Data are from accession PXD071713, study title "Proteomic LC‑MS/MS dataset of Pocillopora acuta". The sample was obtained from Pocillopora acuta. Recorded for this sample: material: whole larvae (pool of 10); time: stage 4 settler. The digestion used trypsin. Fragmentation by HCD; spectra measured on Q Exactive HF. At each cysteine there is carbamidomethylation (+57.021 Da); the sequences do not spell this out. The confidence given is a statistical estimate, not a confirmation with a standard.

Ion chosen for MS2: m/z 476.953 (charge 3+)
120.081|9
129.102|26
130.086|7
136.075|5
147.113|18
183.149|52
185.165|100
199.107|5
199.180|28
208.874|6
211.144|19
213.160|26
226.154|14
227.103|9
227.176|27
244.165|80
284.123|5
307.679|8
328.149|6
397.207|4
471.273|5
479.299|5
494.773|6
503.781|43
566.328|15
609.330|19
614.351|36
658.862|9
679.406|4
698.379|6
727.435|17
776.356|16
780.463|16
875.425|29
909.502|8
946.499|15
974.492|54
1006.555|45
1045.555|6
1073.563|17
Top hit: no peptide assigned
Measured neutral mass: 1427.837 Da